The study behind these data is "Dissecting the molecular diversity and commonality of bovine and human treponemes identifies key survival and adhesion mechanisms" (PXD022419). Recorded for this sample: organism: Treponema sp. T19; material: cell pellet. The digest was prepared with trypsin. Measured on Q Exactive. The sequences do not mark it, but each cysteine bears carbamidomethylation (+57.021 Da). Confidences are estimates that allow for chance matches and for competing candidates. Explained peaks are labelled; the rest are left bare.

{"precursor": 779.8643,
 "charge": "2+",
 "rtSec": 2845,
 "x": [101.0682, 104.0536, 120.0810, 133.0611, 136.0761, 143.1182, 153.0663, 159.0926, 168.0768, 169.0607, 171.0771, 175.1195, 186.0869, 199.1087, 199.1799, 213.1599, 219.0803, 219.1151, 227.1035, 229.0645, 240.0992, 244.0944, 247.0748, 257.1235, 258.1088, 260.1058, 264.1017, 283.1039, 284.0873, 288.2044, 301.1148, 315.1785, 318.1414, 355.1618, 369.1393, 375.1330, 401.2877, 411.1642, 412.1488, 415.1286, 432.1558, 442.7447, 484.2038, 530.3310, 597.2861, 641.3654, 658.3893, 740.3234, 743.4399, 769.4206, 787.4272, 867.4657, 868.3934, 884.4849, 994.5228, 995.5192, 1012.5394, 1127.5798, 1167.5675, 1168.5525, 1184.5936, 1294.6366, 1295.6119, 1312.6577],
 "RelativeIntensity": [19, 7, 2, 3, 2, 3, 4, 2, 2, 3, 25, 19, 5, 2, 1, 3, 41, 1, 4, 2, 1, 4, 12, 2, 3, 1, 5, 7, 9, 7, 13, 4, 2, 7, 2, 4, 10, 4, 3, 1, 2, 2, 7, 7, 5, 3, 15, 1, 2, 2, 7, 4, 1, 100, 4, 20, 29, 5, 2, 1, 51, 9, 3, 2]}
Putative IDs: unidentified
Precursor neutral mass: 1557.714 Da